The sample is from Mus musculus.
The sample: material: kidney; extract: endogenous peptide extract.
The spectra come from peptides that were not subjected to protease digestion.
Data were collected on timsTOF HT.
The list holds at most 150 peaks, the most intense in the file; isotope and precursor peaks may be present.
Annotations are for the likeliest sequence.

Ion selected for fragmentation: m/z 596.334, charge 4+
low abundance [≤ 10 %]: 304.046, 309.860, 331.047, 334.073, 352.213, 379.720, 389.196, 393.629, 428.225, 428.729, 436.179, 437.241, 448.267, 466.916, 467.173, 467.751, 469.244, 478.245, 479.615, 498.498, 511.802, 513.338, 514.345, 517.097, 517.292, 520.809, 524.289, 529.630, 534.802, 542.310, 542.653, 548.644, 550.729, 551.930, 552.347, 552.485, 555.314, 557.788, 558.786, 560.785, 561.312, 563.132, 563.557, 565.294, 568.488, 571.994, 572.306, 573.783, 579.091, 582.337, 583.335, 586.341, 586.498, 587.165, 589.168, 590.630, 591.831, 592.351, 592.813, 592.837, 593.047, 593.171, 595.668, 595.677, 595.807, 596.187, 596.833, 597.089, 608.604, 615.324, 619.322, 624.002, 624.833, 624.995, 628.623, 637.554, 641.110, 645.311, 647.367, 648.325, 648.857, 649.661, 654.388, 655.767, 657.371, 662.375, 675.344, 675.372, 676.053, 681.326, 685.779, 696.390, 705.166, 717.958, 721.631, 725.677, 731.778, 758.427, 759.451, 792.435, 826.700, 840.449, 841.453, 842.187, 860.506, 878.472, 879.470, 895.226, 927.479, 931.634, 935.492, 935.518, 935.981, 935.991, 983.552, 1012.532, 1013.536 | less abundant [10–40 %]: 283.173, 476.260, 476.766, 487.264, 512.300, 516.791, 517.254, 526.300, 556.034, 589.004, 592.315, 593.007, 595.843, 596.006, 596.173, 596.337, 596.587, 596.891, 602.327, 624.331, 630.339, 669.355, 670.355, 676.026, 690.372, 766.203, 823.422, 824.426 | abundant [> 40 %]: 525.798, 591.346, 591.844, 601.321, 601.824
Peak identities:
m/z 513.34: y5
m/z 591.35: y11++
m/z 648.86: y12++
m/z 389.20: b3
m/z 517.25: b4
m/z 630.34: b5
m/z 758.43: b6
m/z 379.72: b6++
m/z 487.26: b8++
m/z 601.32: b10++
m/z 542.31: b14+++
m/z 878.47: b15++
m/z 935.49: b16++
m/z 624.00: b16+++
m/z 1012.53: b18++
m/z 696.39: y13-H2O++
m/z 428.23: b7-NH3++
m/z 534.80: b9-H2O++
m/z 592.32: b10-H2O++
m/z 591.83: precursor-H2O++++
m/z 596.34: precursor++++
m/z 428.73: b7-NH3++ M+1
m/z 591.84: y11++ M+1
m/z 592.35: y11++ M+2
m/z 592.81: b10-H2O++ M+1
m/z 596.59: precursor++++ M+1
m/z 596.83: precursor++++ M+2
m/z 597.09: precursor++++ M+3
m/z 601.82: b10++ M+1
m/z 602.33: b10++ M+2
m/z 935.99: b16++ M+1
ID: TMRQLKNTLDPRGLMNPGKVL, confident, 99%
Modified residues: none; Chemical formula: C102H180N32O29S2; Calculated monoisotopic mass: 2381.3035 Da; Intensity explained: 37%; Cleavages seen: 11 of 20; Source protein: Probable D-lactate dehydrogenase, mitochondrial (Ldhd, Q7TNG8); Location: 464-484; Taxon: Mus musculus; Observed mass: 2381.307 Da